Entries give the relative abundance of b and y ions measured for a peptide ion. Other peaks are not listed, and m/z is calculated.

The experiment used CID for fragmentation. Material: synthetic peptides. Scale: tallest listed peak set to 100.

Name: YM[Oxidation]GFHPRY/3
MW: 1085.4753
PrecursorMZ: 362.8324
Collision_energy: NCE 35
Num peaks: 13
182.0812 3 y1
218.1212 13 y3++
286.6506 9 y4++
311.1060 9 b2
326.6310 32 b5++
338.1823 1 y2
388.6956 94 y6++
435.2350 47 y3
453.2080 4 b7++
462.2133 100 y7++
515.1959 3 b4
572.2939 3 y4
652.2548 3 b5

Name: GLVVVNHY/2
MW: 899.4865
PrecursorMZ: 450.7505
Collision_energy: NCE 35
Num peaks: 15
171.1128 19 b2
182.0812 8 y1
270.1812 64 b3
319.1401 4 y2
360.2136 4 b7++
365.6978 55 y6++
369.2496 46 b4
422.2398 6 y7++
433.1830 47 y3
468.3181 24 b5
532.2514 78 y4
582.3610 2 b6
631.3198 100 y5
719.4199 14 b7
730.3882 46 y6

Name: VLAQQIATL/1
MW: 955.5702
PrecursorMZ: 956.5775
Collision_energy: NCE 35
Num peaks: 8
412.2554 5 b4
540.3140 12 b5
545.3293 9 y5
653.3981 69 b6
673.3879 12 y6
724.4352 79 b7
744.4250 11 y7
825.4828 100 b8

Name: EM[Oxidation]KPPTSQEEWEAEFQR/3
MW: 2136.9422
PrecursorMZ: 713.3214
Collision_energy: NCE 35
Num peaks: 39
225.6266 1 y3++
277.0853 2 b2
300.1465 2 b5++
303.1775 9 y2
325.6665 2 y5++
390.1878 2 y6++
394.1864 2 b7++
405.1802 2 b3
450.2459 42 y3
458.2157 2 b8++
483.2274 17 y7++
502.2330 2 b4
522.7369 3 b9++
547.7487 2 y8++
579.2885 52 y4
587.2582 9 b10++
599.2858 3 b5
612.2700 7 y9++
650.3256 100 y5
676.2993 10 y10++
680.2979 17 b11++
700.3334 3 b6
744.8192 12 b12++
770.3392 6 y12++
779.3682 68 y6
780.3378 34 b13++
787.3655 2 b7
818.8655 2 y13++
844.8591 11 b14++
867.3919 25 y14++
915.4241 2 b8
918.3932 6 b15++
931.4394 18 y15++
965.4476 49 y7
982.4225 14 b16++
1044.4667 3 b9
1094.4901 11 y8
1173.5093 6 b10
1223.5327 5 y9

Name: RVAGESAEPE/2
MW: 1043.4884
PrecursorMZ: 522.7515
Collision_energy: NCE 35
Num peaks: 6
245.1132 64 y2
374.1558 2 y3
449.2249 4 b9++
513.2780 13 b5
671.3471 5 b7
800.3897 100 b8

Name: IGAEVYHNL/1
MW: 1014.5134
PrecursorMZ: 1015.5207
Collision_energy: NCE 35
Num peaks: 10
383.2037 32 y3
470.2609 4 b5
546.2671 28 y4
633.3243 5 b6
645.3355 14 y5
770.3832 100 b7
774.3781 5 y6
845.4152 8 y7
884.4261 87 b8
902.4366 14 y8

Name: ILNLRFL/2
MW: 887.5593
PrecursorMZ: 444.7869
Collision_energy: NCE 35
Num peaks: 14
132.1019 1 y1
227.1754 33 b2
279.1703 5 y2
331.7029 3 y5++
341.2183 9 b3
379.2396 3 b6++
388.2449 4 y6++
435.2714 18 y3
454.3024 2 b4
548.3555 10 y4
610.4035 6 b5
662.3984 100 y5
757.4719 7 b6
775.4825 8 y6

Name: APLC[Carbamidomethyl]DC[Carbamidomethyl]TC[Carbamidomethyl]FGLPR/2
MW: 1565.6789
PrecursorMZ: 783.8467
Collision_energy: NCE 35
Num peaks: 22
272.1717 34 y2
282.1812 4 b3
385.2558 9 y3
425.7156 1 y7++
442.2119 36 b4
557.2388 15 b5
589.3456 23 y5
643.2598 12 y10++
699.8018 13 y11++
717.2695 5 b6
748.3282 100 y12++
749.3763 35 y6
818.3171 3 b7
850.4240 27 y7
978.3478 6 b8
1010.4547 43 y8
1125.4163 67 b9
1182.4376 6 b10
1285.5122 54 y10
1295.5217 30 b11
1392.5745 2 b12
1398.5963 23 y11

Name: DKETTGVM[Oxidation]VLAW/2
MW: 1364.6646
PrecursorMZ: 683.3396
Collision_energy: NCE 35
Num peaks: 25
205.0972 12 y1
244.1292 2 b2
276.1343 32 y2
373.1718 4 b3
389.2183 7 y3
439.6998 1 b8++
474.2195 14 b4
488.2867 11 y4
489.2340 7 b9++
545.7761 6 b10++
575.2672 17 b5
581.2946 30 b11++
625.8261 7 y11++
632.2886 8 b6
635.3221 78 y5
731.3570 98 b7
734.3906 5 y6
791.4120 14 y7
878.3924 18 b8
892.4597 20 y8
977.4608 25 b9
993.5074 6 y9
1090.5449 75 b10
1122.5499 9 y10
1161.5820 100 b11

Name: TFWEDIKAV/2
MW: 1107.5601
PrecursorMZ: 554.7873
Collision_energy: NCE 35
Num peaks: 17
189.1234 5 y2
215.6548 7 y4++
249.1234 23 b2
317.2183 10 y3
430.3024 27 y4
435.2027 10 b3
460.7292 14 b7++
496.2478 65 b8++
504.2635 11 y8++
545.3293 39 y5
564.2453 3 b4
674.3719 21 y6
679.2722 7 b5
792.3563 18 b6
860.4512 100 y7
920.4512 13 b7
991.4883 24 b8

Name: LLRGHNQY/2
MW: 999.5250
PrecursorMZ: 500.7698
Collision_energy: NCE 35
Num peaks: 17
182.0812 7 y1
227.1754 2 b2
289.1821 1 b5++
310.1397 4 y2
346.2036 11 b6++
383.2765 6 b3
387.6857 5 y6++
410.2328 100 b7++
424.1827 7 y3
440.2980 11 b4
444.2278 6 y7++
561.2416 4 y4
577.3569 29 b5
618.2631 5 y5
691.3998 22 b6
774.3641 7 y6
819.4584 2 b7

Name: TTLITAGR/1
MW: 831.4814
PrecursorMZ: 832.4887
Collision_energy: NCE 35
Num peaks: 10
303.1775 47 y3
316.1867 51 b3
404.2252 58 y4
429.2708 49 b4
517.3093 74 y5
530.3184 72 b5
601.3555 66 b6
630.3933 100 y6
658.3770 28 b7
731.4410 49 y7